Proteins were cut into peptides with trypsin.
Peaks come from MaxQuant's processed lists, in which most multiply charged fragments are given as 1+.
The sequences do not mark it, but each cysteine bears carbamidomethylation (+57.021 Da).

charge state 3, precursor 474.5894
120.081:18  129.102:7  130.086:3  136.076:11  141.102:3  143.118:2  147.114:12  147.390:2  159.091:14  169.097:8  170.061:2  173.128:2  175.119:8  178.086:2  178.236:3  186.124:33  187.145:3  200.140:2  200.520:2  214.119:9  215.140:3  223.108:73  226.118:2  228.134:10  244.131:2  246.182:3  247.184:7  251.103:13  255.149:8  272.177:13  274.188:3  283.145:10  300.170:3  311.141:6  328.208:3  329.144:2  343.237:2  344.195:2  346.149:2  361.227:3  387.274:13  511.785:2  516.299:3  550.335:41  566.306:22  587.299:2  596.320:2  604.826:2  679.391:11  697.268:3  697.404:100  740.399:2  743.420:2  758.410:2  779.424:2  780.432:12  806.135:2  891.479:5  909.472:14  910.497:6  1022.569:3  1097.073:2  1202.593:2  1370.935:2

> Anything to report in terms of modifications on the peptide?
Nope.

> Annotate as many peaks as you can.
147.114 -> y1, 255.149 -> y4^2+, 566.306 -> y5, 679.391 -> y6, 780.432 -> y7, 909.472 -> y8, 1022.569 -> y9, 511.785 -> y9^2+, 604.826 -> y10^2+, 214.119 -> b2, 129.102 -> y1-18, 130.086 -> y1-17, 891.479 -> y8-18, 596.320 -> y10-17^2+, 186.124 -> a2, 159.091 -> immonium W

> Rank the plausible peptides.
NVWLETLGPQHK
Match confidence: very strong
Could also be: nothing close

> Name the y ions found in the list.
y1, y4, y5, y6, y7, y8, y9 and y10.

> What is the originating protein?
Large ribosomal subunit protein mL38 (LOC113497271, A0A7E5VW88, Trichoplusia ni), residues 102 to 113.

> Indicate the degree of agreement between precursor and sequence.
Since the calculated m/z is 474.5894, the error works out to +0.1 ppm.

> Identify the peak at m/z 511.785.
Ion: y9^2+. m/z: 511.785. Corresponds to the last 9 residues (LETLGPQHK), charge 2+.